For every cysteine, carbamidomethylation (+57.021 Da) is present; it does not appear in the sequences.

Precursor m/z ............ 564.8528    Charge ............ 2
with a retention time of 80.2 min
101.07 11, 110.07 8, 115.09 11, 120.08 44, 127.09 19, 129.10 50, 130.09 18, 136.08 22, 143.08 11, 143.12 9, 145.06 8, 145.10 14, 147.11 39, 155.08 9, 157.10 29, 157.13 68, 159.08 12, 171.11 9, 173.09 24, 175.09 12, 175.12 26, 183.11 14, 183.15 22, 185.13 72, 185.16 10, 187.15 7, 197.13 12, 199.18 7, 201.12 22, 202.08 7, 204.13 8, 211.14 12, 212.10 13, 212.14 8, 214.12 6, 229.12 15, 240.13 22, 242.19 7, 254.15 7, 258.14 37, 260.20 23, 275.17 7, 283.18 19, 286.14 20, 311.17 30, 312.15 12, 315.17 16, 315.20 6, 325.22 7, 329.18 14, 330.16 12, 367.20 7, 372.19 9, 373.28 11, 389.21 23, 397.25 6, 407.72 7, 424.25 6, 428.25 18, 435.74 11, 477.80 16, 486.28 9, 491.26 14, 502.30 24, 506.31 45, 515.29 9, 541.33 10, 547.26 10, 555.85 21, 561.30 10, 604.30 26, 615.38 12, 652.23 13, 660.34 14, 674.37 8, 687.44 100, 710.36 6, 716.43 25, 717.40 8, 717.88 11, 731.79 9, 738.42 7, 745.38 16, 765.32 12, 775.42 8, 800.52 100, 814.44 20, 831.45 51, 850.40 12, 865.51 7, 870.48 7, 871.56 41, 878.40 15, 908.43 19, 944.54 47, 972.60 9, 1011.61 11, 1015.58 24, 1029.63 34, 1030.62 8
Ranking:
#1 VGTAISNLLLK	near certain
Modifications: none | Mass error: -0.3 ppm | Intensity explained: 38% | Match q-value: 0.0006 | Order taken from the database: S6-L8
Ion assignments:
* 687.44 = y6+
* 800.52 = y7+
* 129.10 = a2+
* 506.31 = y10-H2O++
* 871.56 = y8+
* 147.11 = y1+
* 258.14 = b3+
* 1029.63 = y10+
* 311.17 = b4-H2O+
* 157.10 = b2+
* 260.20 = y2+
* 240.13 = b3-H2O+
* 555.85 = precursor-H2O++
* 130.09 = y1-NH3+
* 428.25 = internal ISNL
* 315.17 = internal ISN
* 477.80 = y9-H2O++
* 329.18 = b4+
* 1011.61 = y10-H2O+
* 373.28 = y3+
* 972.60 = y9+
* 242.19 = y2-H2O+
* 738.42 = b8-H2O+
* 424.25 = b5-H2O+

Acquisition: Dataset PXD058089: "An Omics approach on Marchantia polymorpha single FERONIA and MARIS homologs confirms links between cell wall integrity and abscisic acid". Organism(s): Marchantia polymorpha. Conditions of this sample: run type: fraction series; material: thallus with rhizoids; pooled conditions: Tak-1, Tak-2, Mpfer-1, Mpmri-1; extract: strong cation exchange fractionation; fraction: SCX fraction 5. The proteins had been digested by trypsin. Acquired on Q Exactive Plus with HCD.